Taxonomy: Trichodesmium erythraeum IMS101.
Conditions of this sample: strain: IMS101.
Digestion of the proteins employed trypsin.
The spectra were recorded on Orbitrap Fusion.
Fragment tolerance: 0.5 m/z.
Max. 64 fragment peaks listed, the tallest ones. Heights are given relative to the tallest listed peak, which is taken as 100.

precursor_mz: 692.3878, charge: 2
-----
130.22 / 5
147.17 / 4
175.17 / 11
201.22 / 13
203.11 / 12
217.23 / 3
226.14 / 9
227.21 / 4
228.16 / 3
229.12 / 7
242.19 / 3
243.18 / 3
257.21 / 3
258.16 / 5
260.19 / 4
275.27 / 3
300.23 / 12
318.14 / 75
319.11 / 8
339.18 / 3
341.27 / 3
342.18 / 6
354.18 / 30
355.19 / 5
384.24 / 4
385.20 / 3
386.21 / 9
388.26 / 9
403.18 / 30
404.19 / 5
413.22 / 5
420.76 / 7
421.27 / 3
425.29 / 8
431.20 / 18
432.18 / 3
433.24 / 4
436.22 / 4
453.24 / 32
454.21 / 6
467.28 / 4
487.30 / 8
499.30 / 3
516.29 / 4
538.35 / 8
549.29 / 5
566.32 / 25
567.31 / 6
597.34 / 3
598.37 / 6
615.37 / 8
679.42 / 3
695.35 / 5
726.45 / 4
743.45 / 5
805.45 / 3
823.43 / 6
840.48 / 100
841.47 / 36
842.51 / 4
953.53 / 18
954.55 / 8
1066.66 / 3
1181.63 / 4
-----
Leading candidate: MADILPQQVLQK [0.99]
Modifications: none | Chemical formula: C61H106N16O18S | Theoretical neutral mass: 1382.7592 Da | Mass error: +1.4 ppm | Matched intensity: 62% | Backbone bonds with an ion: 10 of 11 | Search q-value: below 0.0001 | Source protein: Glycosyl transferase, family 9 (Tery_0610, Q118M0) | Location: 304-315 | Taxon: Trichodesmium erythraeum | Measured neutral mass: 1382.761 Da | Order taken from the database: M1-A2
Ions assigned: 147.17 [y(1)] | 275.27 [y(2)] | 388.26 [y(3)] | 487.30 [y(4)] | 615.37 [y(5)] | 743.45 [y(6)] | 840.48 [y(7)] | 420.76 [y(7)^2+] | 953.53 [y(8)] | 1066.66 [y(9)] | 1181.63 [y(10)] | 203.11 [b(2)] | 318.14 [b(3)] | 431.20 [b(4)] | 257.21 [y(2)-18] | 258.16 [y(2)-17] | 597.34 [y(5)-18] | 598.37 [y(5)-17] | 726.45 [y(6)-17] | 823.43 [y(7)-17] | 300.23 [b(3)-18] | 413.22 [b(4)-18] | 175.17 [a(2)] | 403.18 [a(4)] | 516.29 [a(5)] | 432.18 [b(4) iso1] | 841.47 [y(7) iso1] | 954.55 [y(8) iso1]